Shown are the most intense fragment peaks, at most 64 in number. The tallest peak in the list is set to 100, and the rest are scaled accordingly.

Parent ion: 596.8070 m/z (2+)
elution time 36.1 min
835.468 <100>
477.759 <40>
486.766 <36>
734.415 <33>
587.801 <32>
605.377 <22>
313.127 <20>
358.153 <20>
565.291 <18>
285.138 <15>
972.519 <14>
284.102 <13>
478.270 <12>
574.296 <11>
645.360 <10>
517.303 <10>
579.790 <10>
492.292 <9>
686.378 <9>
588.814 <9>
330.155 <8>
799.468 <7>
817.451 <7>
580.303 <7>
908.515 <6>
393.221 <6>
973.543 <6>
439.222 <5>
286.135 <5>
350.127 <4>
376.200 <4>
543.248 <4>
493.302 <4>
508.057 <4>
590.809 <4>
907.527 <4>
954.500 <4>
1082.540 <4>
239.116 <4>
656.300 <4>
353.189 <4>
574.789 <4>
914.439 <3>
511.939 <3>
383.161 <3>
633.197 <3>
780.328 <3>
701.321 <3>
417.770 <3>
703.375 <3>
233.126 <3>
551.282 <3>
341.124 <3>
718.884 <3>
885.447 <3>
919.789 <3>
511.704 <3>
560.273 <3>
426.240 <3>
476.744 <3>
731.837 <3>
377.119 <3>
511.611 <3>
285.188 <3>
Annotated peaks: {"239.12": "internal HT", "330.16": "a2", "358.15": "b2", "376.20": "y3-17", "393.22": "y3", "477.76": "y8-18^2+", "486.77": "y8^2+", "492.29": "y4", "587.80": "p-18^2+", "605.38": "y5", "701.32": "b5", "734.42": "y6", "817.45": "y7-18", "835.47": "y7", "954.50": "y8-18", "972.52": "y8"}
Proposed sequence: (cam)-YHTEIVFAR
Conf.: 75%
Alternative assignments: none

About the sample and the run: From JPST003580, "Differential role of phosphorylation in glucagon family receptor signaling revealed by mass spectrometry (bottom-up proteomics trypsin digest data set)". Species sampled: Homo sapiens. Sample details: strain: FreeStyle 293-F; material: cells; treatment: GIP (1-42); dose: 1 µM; time: 10 min. enzyme=trypsin.